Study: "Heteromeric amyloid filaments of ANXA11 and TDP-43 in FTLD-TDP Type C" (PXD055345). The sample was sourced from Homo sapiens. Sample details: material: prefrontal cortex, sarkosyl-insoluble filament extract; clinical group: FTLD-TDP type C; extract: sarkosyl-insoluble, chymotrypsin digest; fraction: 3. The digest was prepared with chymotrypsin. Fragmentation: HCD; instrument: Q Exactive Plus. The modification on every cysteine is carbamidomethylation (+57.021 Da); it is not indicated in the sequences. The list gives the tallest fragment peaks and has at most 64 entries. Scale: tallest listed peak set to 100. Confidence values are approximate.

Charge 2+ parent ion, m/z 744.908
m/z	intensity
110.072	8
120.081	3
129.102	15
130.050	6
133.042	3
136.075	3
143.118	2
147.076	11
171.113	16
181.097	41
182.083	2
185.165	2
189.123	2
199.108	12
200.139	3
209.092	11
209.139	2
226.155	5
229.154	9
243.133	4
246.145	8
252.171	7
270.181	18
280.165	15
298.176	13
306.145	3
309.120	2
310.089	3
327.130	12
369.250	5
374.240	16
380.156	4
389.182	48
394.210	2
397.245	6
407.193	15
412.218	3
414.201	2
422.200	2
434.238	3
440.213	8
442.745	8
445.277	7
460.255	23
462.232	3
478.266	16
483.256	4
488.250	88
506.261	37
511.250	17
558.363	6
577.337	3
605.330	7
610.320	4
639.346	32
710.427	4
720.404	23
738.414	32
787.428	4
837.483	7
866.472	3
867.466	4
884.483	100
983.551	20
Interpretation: VKGYLPEPVTVTW
Posterior probability: 45%
Measured neutral mass: 1487.801 Da
Identified fragments: 306.145: y2; 506.261: y4; 605.330: y5; 787.428: b7; 884.483: b8; 442.745: b8++; 983.551: b9; 488.250: y4-H2O; 866.472: b8-H2O; 867.466: b8-NH3; 434.238: b8-NH3++; 280.165: int(PVT-H2O); 298.176: int(PVT); 397.245: int(PVTV); 136.075: imm(Y)